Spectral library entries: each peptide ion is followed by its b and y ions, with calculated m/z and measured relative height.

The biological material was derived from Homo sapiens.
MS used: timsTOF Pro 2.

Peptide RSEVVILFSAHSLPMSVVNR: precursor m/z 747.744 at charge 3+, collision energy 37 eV
388.230	100	y3
399.248	63	b7²⁺
574.331	21	y5
649.338	76	y12²⁺
663.862	76	b12²⁺
684.404	61	b6
797.488	25	b7
802.424	87	y7
927.501	21	b17²⁺
944.556	39	b8
1002.540	49	y9
1031.588	25	b9
1102.625	55	b10

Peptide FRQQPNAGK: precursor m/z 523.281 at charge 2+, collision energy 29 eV
432.235	37	b3
486.267	66	y5
560.294	42	b4
614.326	59	y6
771.390	100	b6
899.448	67	b8

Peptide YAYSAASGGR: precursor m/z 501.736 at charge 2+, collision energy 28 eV
235.108	59	b2
376.194	38	y4
398.171	42	b3
447.231	95	y5
518.268	100	y6
556.240	52	b5
605.300	53	y7
714.309	48	b7
768.363	75	y8
839.401	58	y9

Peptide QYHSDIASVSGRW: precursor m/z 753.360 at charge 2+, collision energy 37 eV
505.252	33	y4
604.320	100	y5
691.352	51	y6
762.389	29	y7
875.473	46	y8
1377.655	60	y12

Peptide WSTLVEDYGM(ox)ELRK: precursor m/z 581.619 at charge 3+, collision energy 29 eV
274.119	42	b2
578.769	5	y9²⁺
628.303	100	y10²⁺
684.845	37	y11²⁺
735.369	40	y12²⁺
749.397	44	y6
778.885	44	y13²⁺
912.461	39	y7
1156.530	41	y9

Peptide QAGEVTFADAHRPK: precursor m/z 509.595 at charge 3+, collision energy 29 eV
269.166	88	y4²⁺
397.717	59	y7²⁺
400.267	55	y3
471.251	61	y8²⁺
521.775	100	y9²⁺
537.326	44	y4
571.309	64	y10²⁺
608.363	39	y5
664.341	43	y12²⁺
699.860	45	y13²⁺
723.390	71	y6
794.427	69	y7
941.495	51	y8
1141.611	26	y10

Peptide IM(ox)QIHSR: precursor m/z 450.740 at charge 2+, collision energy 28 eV
261.127	38	b2
262.151	53	y2
389.185	66	b3
399.210	77	y3
502.269	85	b4
512.294	29	y4
639.328	38	b5
640.353	100	y5
726.360	41	b6
787.388	66	y6

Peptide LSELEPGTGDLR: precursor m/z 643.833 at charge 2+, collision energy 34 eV
288.203	70	y2
330.166	55	b3
403.230	32	y3
443.250	28	b4
460.251	49	y4
572.293	56	b5
618.321	85	y6
715.373	100	y7
827.415	62	b8
844.416	69	y8
957.500	58	y9
1086.543	53	y10
1173.575	40	y11